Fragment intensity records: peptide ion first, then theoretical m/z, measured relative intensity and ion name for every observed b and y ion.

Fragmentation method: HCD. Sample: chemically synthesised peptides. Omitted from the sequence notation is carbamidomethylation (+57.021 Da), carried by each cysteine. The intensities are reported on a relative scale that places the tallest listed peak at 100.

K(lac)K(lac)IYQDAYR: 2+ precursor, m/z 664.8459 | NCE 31
175.119 <61> <y1+>
338.182 <15> <y2+>
339.197 <2> <b4++>
401.239 <60> <b2+>
409.219 <23> <y3+>
514.324 <38> <b3+>
524.246 <21> <y4+>
652.305 <13> <y5+>
805.445 <11> <b5+>
815.368 <100> <y6+>
928.452 <99> <y7+>
1128.568 <35> <y8+>

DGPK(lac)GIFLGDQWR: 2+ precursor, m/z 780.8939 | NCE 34
173.056 <1> <b2+>
175.119 <21> <y1+>
270.108 <5> <b3+>
361.198 <5> <y2+>
470.225 <6> <b4+>
489.257 <29> <y3+>
527.246 <9> <b5+>
604.284 <5> <y4+>
640.330 <6> <b6+>
661.305 <34> <y5+>
694.870 <13> <y11++>
774.389 <27> <y6+>
787.398 <2> <b7+>
921.458 <85> <y7+>
1034.542 <25> <y8+>
1091.563 <100> <y9+>
1291.679 <14> <y10+>

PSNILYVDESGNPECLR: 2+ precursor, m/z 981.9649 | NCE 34
175.119 <30> <y1+>
185.092 <12> <b2+>
288.203 <8> <y2+>
299.135 <100> <b3+>
412.219 <66> <b4+>
448.234 <11> <y3+>
525.303 <21> <b5+>
674.329 <23> <y5+>
688.366 <7> <b6+>
788.372 <6> <y6+>
845.393 <10> <y7+>
932.425 <33> <y8+>
933.439 <14> <y16++>
1061.468 <44> <y9+>
1176.495 <64> <y10+>
1275.563 <65> <y11+>
1438.627 <96> <y12+>
1551.711 <37> <y13+>

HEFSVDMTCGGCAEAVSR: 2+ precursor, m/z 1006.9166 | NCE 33
175.119 <28> <y1+>
267.109 <100> <b2+>
414.177 <15> <b3+>
432.257 <17> <y4+>
501.209 <10> <b4+>
600.278 <8> <b5+>
632.336 <6> <y6+>
715.305 <9> <b6+>
792.367 <7> <y7+>
906.410 <19> <y9+>
1066.440 <19> <y10+>
1167.488 <18> <y11+>
1298.529 <31> <y12+>
1413.556 <37> <y13+>
1599.656 <24> <y15+>
1746.724 <36> <y16+>
1875.767 <6> <y17+>

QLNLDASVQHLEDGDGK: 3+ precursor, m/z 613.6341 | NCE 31
147.113 <30> <y1+>
160.084 <1> <y3++>
204.134 <100> <y2+>
242.150 <37> <b2+>
319.161 <12> <y3+>
356.193 <11> <b3+>
376.183 <47> <y4+>
435.701 <19> <y8++>
469.277 <2> <b4+>
491.210 <37> <y5+>
499.731 <12> <y9++>
549.265 <33> <y10++>
584.304 <3> <b5+>
592.781 <41> <y11++>
620.252 <30> <y6+>
628.299 <55> <y12++>
655.341 <1> <b6+>
674.846 <4> <b12++>
685.813 <100> <y13++>
732.360 <1> <b13++>
733.336 <44> <y7+>
742.355 <30> <y14++>
760.871 <2> <b14++>
799.376 <38> <y15++>
846.895 <5> <b16++>
855.918 <1> <y16++>
870.395 <57> <y8+>
998.454 <15> <y9+>
1097.522 <6> <y10+>
1184.554 <9> <y11+>
1255.591 <1> <y12+>
1370.618 <16> <y13+>

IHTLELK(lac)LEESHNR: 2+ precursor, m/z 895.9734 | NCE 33
175.119 <29> <y1+>
251.150 <100> <b2+>
289.162 <9> <y2+>
352.198 <30> <b3+>
465.282 <8> <b4+>
513.253 <21> <y4+>
594.325 <17> <b5+>
642.295 <12> <y5+>
771.338 <29> <y6+>
839.431 <20> <y13++>
884.422 <25> <y7+>
907.525 <8> <b7+>
1020.609 <9> <b8+>
1084.538 <36> <y8+>
1197.622 <38> <y9+>
1326.665 <36> <y10+>
1439.749 <34> <y11+>
1540.797 <72> <y12+>

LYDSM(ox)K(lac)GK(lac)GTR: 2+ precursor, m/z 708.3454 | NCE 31
175.119 <100> <y1+>
277.155 <9> <b2+>
333.188 <29> <y3+>
392.182 <8> <b3+>
469.242 <5> <y7++>
479.214 <5> <b4+>
512.758 <3> <y8++>
533.304 <5> <y4+>
542.255 <1> <b8++>
570.272 <3> <y9++>
590.326 <30> <y5+>
626.249 <2> <b5+>
651.803 <5> <y10++>
790.442 <17> <y6+>
826.365 <1> <b6+>
883.387 <2> <b7+>
937.477 <7> <y7+>
1024.509 <10> <y8+>
1083.503 <1> <b8+>
1139.536 <29> <y9+>
1140.524 <17> <b9+>
1302.599 <4> <y10+>

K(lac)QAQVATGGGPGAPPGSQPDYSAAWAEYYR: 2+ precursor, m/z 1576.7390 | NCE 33
175.119 <9> <y1+>
329.182 <51> <b2+>
338.182 <12> <y2+>
400.219 <36> <b3+>
501.246 <20> <y3+>
528.278 <38> <b4+>
627.346 <22> <b5+>
630.288 <19> <y4+>
701.325 <33> <y5+>
799.431 <7> <b7+>
887.405 <24> <y6+>
958.442 <28> <y7+>
979.439 <74> <y17++>
1029.479 <16> <y8+>
1116.511 <26> <y9+>
1195.607 <15> <b13+>
1279.574 <49> <y10+>
1491.654 <78> <y12+>
1706.745 <9> <y14+>
1763.766 <14> <y15+>
1860.819 <13> <y16+>
1957.871 <100> <y17+>

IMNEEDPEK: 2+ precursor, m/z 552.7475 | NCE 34
147.113 <24> <y1+>
245.132 <14> <b2+>
276.155 <10> <y2+>
359.175 <3> <b3+>
373.208 <100> <y3+>
488.235 <18> <y4+>
496.205 <1> <y8++>
617.278 <15> <y5+>
746.320 <20> <y6+>
860.363 <98> <y7+>
991.404 <54> <y8+>

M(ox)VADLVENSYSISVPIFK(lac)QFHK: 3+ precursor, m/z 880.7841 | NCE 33
147.113 <31> <y1+>
247.111 <31> <b2+>
284.172 <8> <y2+>
318.148 <33> <b3+>
431.240 <8> <y3+>
433.175 <19> <b4+>
546.259 <14> <b5+>
558.814 <23> <y8++>
645.328 <12> <b6+>
759.415 <9> <y5+>
833.454 <9> <y13++>
906.483 <25> <y6+>
1019.567 <9> <y7+>
1041.527 <34> <b18++>
1116.620 <100> <y8+>
1215.688 <9> <y9+>
1302.720 <20> <y10+>
1502.837 <10> <y12+>

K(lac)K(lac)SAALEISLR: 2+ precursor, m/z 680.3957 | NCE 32
175.119 <29> <y1+>
288.203 <4> <y2+>
375.235 <12> <y3+>
401.239 <40> <b2+>
401.245 <40> <y7++>
480.280 <1> <y9++>
488.271 <10> <b3+>
488.319 <8> <y4+>
559.309 <7> <b4+>
580.338 <6> <y10++>
617.362 <16> <y5+>
630.346 <4> <b5+>
730.446 <24> <y6+>
743.430 <2> <b6+>
801.483 <21> <y7+>
872.520 <19> <y8+>
959.552 <100> <y9+>
985.556 <1> <b8+>
1072.589 <1> <b9+>
1159.668 <17> <y10+>